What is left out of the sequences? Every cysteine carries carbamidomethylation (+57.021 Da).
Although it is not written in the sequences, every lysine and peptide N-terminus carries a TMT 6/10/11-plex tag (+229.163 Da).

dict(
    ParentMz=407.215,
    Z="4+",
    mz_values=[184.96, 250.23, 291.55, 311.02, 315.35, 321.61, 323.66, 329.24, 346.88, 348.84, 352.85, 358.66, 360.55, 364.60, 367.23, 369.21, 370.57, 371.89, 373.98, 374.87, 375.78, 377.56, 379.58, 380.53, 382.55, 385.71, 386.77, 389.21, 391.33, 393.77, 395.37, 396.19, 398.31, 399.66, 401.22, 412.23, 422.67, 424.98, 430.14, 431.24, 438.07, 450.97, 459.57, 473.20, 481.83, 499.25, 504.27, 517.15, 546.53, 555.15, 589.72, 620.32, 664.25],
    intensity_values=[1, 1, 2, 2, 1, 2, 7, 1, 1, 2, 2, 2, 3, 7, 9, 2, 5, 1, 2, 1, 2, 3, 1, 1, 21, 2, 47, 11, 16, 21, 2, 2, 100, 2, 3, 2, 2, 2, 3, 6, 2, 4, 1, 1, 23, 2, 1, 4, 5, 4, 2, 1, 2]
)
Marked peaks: 367.23 is y6++, 431.24 is y7++ +Q, 481.83 is y8++ +T, 430.14 is b2 +VT, 393.77 is y10-H2O+++, 499.25 is b3-H2O
Ranked matches:
- VTSM(ox)TQLNHHGR [0.99]
Protein match: Beta-glucan synthesis-associated protein KRE6 (KRE6, P32486); Residues: 162-173; Protein's organism: Saccharomyces cerevisiae; Residues the ladder does not order: V1-T2, S3-M4, L7-R12

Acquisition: Species: Saccharomyces cerevisiae. Reduction (TCEP), alkylation (iodoacetamide), chloroform-methanol cleanup, trypsin digestion, Sep-Pak desalting, TMT 2-plex labelling, basic-pH C18 fractionation into super-fractions, nano-LC C18 on Orbitrap Fusion/Lumos with CID MS2 ion trap and SPS-HCD MS3 (multinotch). Experimental condition: run type: fraction series; method: TMT 2-plex, multinotch SPS-MS3, Orbitrap Fusion; fraction: fraction 15. MS2 resolution: low (0.5 m/z tolerance).